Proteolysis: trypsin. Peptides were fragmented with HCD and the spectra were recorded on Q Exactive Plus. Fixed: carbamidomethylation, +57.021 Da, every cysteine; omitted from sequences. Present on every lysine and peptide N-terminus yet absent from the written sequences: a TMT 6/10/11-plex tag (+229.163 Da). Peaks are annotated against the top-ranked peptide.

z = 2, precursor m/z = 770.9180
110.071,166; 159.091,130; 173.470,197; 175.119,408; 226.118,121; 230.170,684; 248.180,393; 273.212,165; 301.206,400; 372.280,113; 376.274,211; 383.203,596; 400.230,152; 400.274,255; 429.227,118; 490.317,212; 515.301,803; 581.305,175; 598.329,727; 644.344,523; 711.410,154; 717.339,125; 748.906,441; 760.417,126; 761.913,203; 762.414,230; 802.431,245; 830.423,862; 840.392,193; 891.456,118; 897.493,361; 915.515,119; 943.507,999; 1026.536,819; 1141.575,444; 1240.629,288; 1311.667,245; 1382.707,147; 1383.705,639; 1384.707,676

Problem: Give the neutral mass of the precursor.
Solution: The value is 1539.821 Da, the product of (m/z − 1.00728) and 2.

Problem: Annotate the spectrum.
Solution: y1 = 175.119 | y3 = 400.230 | y5 = 598.329 | y6 = 711.410 | y7 = 897.493 | y8 = 1026.536 | y10 = 1240.629 | b1 = 301.206 | b2 = 400.274 | b3 = 515.301 | b4 = 644.344 | b5 = 830.423 | b6 = 943.507 | y3-NH3 = 383.203 | y5-NH3 = 581.305 | a1 = 273.212 | a2 = 372.280 | a5 = 802.431 | a6 = 915.515 | parent-H2O(2+) = 761.913 | PQ internal = 226.118 | imm W = 159.091 | intact tag = 230.170 | parent-H2O(2+) iso1 = 762.414

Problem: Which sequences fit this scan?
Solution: AVDEWIPTPQR
Estimated confidence: 99%